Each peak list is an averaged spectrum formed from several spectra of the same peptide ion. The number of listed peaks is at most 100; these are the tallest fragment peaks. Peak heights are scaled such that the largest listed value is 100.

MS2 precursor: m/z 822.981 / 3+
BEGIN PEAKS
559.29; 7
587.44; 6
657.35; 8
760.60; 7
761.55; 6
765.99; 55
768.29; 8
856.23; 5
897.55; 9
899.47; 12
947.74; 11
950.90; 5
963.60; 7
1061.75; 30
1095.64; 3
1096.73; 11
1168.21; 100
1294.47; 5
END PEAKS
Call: YNTYDKDIC(cam)S(ph)DIELT(ph)DIDN
Confidence in the match: 25%
Also possible: YNT(ph)YDKDIC(cam)S(ph)DIELTDIDN, 15%; YNT(ph)YDKDIC(cam)SDIELT(ph)DIDN, 10%; YNTY(ph)DKDIC(cam)SDIELT(ph)DIDN, 10%
The peaks do not settle the modification site.
Explained peaks, taking the likeliest candidate: y5-98 at 559.29, b9(2+) at 587.44, y5 or b5 at 657.35, b6-17 at 768.29, y7 at 899.47, b15-98(2+) at 947.74, y15(2+) at 963.60, b17-98(2+) at 1061.75, y17(2+) at 1095.64, b18(2+) at 1168.21, y10 at 1294.47

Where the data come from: Organism: Plasmodium falciparum. How were the ions fragmented? By CID. Fragments were measured at unit resolution, so match them within 0.5 m/z.